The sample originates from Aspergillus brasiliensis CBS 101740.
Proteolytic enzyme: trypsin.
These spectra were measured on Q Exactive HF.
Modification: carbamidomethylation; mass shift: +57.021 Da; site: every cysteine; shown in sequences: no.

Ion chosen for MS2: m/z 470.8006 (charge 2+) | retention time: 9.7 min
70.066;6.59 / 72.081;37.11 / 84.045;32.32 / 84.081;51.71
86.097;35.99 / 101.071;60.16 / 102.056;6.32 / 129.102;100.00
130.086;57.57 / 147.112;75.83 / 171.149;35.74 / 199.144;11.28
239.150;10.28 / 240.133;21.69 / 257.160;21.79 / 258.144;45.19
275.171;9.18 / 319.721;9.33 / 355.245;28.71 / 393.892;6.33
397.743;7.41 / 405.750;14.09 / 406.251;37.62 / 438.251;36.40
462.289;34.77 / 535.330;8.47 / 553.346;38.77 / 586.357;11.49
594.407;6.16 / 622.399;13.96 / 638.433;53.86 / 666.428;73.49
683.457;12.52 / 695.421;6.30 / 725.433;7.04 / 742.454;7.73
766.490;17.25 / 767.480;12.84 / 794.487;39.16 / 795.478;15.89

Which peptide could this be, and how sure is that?
* VVRPTLQK, confident, 98%

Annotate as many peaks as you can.
mz,ion
147.112,y1
275.171,y2
586.357,y5
742.454,y6
199.144,b2
355.245,b3
553.346,b5
666.428,b6
794.487,b7
397.743,b7++
129.102,y1-H2O
130.086,y1-NH3
257.160,y2-H2O
258.144,y2-NH3
725.433,y6-NH3
535.330,b5-H2O
171.149,a2
638.433,a6
766.490,a7
462.289,parent-NH3++
70.066,imm. P
72.081,imm. V
84.045,imm. Q-NH3
84.081,imm. K-NH3
86.097,imm. L/I
101.071,imm. Q